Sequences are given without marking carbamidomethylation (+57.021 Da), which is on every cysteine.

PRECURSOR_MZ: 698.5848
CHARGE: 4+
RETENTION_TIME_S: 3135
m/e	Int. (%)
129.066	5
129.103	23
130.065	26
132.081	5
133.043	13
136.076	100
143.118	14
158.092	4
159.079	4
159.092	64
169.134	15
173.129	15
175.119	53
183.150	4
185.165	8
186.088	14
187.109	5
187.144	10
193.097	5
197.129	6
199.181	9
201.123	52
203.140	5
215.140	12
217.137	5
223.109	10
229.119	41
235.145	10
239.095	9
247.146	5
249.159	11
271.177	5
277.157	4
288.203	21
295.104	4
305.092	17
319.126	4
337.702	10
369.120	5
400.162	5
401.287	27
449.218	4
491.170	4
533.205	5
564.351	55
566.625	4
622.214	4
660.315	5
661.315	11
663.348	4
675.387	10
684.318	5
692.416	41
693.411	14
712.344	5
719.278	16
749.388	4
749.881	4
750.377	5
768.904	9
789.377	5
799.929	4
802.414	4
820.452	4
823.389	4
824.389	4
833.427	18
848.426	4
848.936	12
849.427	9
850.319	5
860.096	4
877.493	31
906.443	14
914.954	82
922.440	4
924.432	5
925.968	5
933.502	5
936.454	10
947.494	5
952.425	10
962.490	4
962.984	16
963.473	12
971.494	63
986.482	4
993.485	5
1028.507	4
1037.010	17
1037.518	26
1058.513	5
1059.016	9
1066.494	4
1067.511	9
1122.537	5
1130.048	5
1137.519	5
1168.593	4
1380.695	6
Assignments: y1 +R 175.119 | y2 +L 288.203 | y3 +L 401.287 | y4 +Y 564.351 | y5 +Q 692.416 | y6 +Q 820.452 | y7 +G 877.493 | y9 +YQ 1168.593 | y11 +PN[Deamidated] 1380.695 | y12^2 +R 768.904 | y13^2 +E 833.427 | y14^2 +Y 914.954 | y15^2 +L 971.494 | y16^2 +M 1037.010 | y17^2 +W 1130.048 | b2 +VE 229.119 | b5 +SGC 533.205 | b6 +W 719.278 | b7 +M 850.319 | y1-17 158.092 | y2-17 271.177 | y5-17 675.387 | y14-17^2 906.443 | y15-18^2 962.490 | y15-17^2 962.984 | y16-17^2 1028.507 | a2 201.123 | int QG 186.088 | int LY-28 249.159 | int LY 277.157 | int SGC 305.092 | int YER 449.218 | int SGCW 491.170 | Imm-C(cam) 133.043 | Imm-Y 136.076 | Imm-W 159.092 | y16^2 13C 1037.518
Best candidate: VESGCWMLYERPN[Deamidated]YQGQQYLLR
Conf.: fair, 70%
Other candidates: VESGCWMLYERPNYQ[Deamidated]GQQYLLR [speculative, 25%]
Too few site-determining ions to place the modification firmly.
Protein's organism: Homo sapiens
Measured neutral mass: 2790.310 Da

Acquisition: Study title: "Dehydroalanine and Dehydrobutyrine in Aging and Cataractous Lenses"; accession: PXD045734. Species of origin: Homo sapiens. Lens regions homogenized and split into water-soluble, urea-soluble and urea-insoluble fractions; reduced, alkylated, trypsin-digested, STAGE-tip cleaned; nanoLC C18 90-min gradient, Q Exactive Plus, data-dependent HCD MS/MS. Sample details: material: lens fiber cells; extract: urea-insoluble fraction; lens region: inner nucleus. The protease here was trypsin. The fragments were produced by HCD.